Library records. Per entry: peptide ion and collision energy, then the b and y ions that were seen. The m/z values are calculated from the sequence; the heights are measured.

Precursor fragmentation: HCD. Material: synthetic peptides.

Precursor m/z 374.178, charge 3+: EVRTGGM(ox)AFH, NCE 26
156.08, 1000 "y1";
187.59, 19 "y3(2+)";
229.12, 156 "b2";
261.11, 51 "y4(2+)";
289.62, 31 "y5(2+)";
303.15, 152 "y2";
374.18, 489 "b7(2+)";
374.18, 489 "y3";
446.71, 122 "y8(2+)";
496.24, 58 "y9(2+)";
521.22, 92 "y4";
578.24, 50 "y5";
600.31, 40 "b6";
635.26, 25 "y6"

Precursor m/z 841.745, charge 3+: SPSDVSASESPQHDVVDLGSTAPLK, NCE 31
147.11, 171 "y1";
185.09, 520 "b2";
260.20, 58 "y2";
272.12, 159 "b3";
357.25, 1000 "y3";
387.15, 904 "b4";
428.29, 161 "y4";
486.22, 473 "b5";
529.33, 56 "y5";
573.25, 100 "b6";
616.37, 78 "y6";
644.29, 48 "b7";
655.29, 29 "b13(2+)";
673.39, 195 "y7";
676.36, 222 "y13(2+)";
712.80, 116 "b14(2+)";
731.32, 24 "b8";
762.33, 59 "b15(2+)";
786.47, 251 "y8";
788.92, 344 "y15(2+)";
811.87, 23 "b16(2+)";
832.44, 271 "y16(2+)";
860.36, 48 "b9";
869.38, 51 "b17(2+)";
896.96, 64 "y17(2+)";
901.50, 232 "y9";
940.47, 328 "y18(2+)";
947.40, 40 "b10";
975.99, 289 "y19(2+)";
1000.57, 247 "y10";
1019.51, 913 "y20(2+)";
1069.04, 252 "y21(2+)";
1099.64, 138 "y11";
1126.56, 181 "y22(2+)";
1170.07, 342 "y23(2+)";
1214.66, 238 "y12";
1218.60, 26 "y24(2+)";
1351.72, 125 "y13";
1576.83, 69 "y15"

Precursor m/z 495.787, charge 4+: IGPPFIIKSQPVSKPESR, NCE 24
171.11, 81 "b2";
244.63, 11 "y4(2+)";
262.15, 21 "y2";
268.17, 7 "b3";
352.19, 3 "y6(2+)";
450.25, 44 "y8(2+)";
452.59, 4 "y12(3+)";
488.25, 23 "y4";
490.29, 20 "y13(3+)";
512.29, 13 "b5";
514.28, 3 "y9(2+)";
539.31, 15 "y14(3+)";
541.32, 10 "b10(2+)";
557.80, 25 "y10(2+)";
571.66, 181 "y15(3+)";
604.01, 707 "y16(3+)";
616.34, 8 "y5";
621.84, 28 "y11(2+)";
623.02, 1000 "y17(3+)";
678.39, 34 "y12(2+)";
703.37, 20 "y6";
734.93, 12 "y13(2+)";
808.46, 8 "y14(2+)";
856.99, 72 "y15(2+)";
899.49, 6 "y8"

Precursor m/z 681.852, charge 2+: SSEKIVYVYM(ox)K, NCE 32
147.11, 541 "y1";
175.07, 259 "b2";
294.15, 1000 "y2";
304.11, 234 "b3";
404.22, 39 "b7(2+)";
432.21, 458 "b4";
453.75, 32 "b8(2+)";
457.21, 943 "y3";
530.30, 197 "y8(2+)";
535.28, 39 "b9(2+)";
545.29, 992 "b5";
556.28, 369 "y4";
594.82, 60 "y9(2+)";
638.34, 141 "y10(2+)";
644.36, 546 "b6";
719.34, 673 "y5";
807.42, 553 "b7";
818.41, 953 "y6";
906.49, 595 "b8";
931.50, 565 "y7";
1059.59, 142 "y8";
1069.56, 222 "b9";
1188.63, 65 "y9";
1216.59, 40 "b10"